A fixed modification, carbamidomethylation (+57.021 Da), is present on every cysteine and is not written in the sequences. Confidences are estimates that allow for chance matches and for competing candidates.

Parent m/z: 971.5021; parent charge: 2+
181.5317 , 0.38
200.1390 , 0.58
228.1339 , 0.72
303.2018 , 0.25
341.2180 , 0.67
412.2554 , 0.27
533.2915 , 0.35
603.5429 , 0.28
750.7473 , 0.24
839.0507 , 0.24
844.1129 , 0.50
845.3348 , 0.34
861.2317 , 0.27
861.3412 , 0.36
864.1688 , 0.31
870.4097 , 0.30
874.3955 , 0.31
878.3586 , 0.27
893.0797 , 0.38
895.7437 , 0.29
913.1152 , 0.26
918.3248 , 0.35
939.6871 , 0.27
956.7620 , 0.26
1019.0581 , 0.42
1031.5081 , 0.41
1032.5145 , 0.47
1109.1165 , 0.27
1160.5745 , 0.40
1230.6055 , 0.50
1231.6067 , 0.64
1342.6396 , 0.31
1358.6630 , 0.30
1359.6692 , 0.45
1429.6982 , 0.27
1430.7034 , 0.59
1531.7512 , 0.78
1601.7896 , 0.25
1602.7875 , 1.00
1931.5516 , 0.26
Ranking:
* NLIATAQAQNQQQTEGVK	0.99
Modified residues: none | Calculated mass: 1940.9916 Da | Matched intensity: 39% | From protein: STAGA complex 65 subunit gamma (SUPT7L, O94864) | Species: Homo sapiens
Identified fragments:
200.1390  a2
228.1339  b2
303.2018  y3
341.2180  b3
412.2554  b4
533.2915  y5
1031.5081  y9
1032.5145  y9 M+1
1230.6055  y11
1231.6067  y11 M+1
1358.6630  y12
1359.6692  y12 M+1
1429.6982  y13
1601.7896  y15

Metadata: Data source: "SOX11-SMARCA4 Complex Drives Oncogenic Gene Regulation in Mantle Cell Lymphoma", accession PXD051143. The origin of the sample is Homo sapiens. Recorded for this sample: strain: JVM2; material: nuclear protein extract; genotype: BioID2-SOX11 fusion; treatment: doxycycline 0.1 ug/mL and biotin 50 uM; time: 24 h; extract: streptavidin pull-down of biotinylated proteins. Protease for the digest: trypsin. For these measurements the instrument was Orbitrap Fusion Lumos and fragmentation was done by HCD.